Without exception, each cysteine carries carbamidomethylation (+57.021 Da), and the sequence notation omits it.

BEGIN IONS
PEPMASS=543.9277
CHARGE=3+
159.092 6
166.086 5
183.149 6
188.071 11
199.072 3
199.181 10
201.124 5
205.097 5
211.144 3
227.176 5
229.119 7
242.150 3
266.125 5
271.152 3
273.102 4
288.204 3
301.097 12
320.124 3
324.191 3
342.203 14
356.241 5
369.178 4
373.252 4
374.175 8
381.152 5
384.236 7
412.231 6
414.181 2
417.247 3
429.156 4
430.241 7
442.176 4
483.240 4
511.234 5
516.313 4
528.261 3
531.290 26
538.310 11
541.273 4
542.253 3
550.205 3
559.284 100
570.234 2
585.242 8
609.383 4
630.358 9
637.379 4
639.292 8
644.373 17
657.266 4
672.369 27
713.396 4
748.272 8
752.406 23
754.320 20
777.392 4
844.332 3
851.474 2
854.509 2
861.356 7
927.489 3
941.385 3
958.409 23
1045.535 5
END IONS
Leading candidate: RSVSELPIM(diox)HQDW
Estimated confidence: 90%
PTMs: dioxidation on M9; Chemical formula: C70H108N20O23S; Monoisotopic mass: 1628.7617 Da; Share of listed intensity explained: 65%; Precursor neutral mass: 1628.761 Da; Order taken from the database: R1-S4, H10-Q11
Ion assignments:
y1 205.097
y2 320.124
y4 585.242
y5 748.272
y6 861.356
y7 958.409
b4 430.241
b5 559.284
b6 672.369
b9 1045.535
y6-NH3 844.332
y7-NH3 941.385
b4-H2O 412.231
b5-H2O 541.273
b5-NH3 542.253
a5 531.290
a6 644.373
internal LP-CO 183.149
internal LP 211.144
internal HQ 266.125
internal M(diox)H-CO 273.102
internal M(diox)H 301.097
internal PIM(diox) 374.175
internal HQD 381.152
internal IM(diox)H 414.181
internal M(diox)HQ 429.156
internal PIM(diox)H 511.234
internal PIM(diox)HQ 639.292
internal PIM(diox)HQD 754.320
W immonium 159.092

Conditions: In terms of species, the sample is from Caenorhabditis elegans. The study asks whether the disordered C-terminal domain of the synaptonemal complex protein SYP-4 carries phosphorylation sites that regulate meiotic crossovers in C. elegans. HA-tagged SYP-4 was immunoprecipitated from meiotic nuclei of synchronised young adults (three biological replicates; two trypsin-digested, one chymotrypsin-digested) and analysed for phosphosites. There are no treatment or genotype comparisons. The sample: strain: syp-4::ha(ie29); gfp::cosa-1(meIs8); genotype: HA-tagged SYP-4, GFP-tagged COSA-1; material: meiotic nuclei from germline; time: young adult (48 hours after L1); medium: peptone-enriched nematode growth medium with E. coli OP50; treatment: bait: anti-HA antibody (SYP-4::HA); extract: anti-HA immunoprecipitation, in-gel digestion. The enzyme used for digestion was chymotrypsin.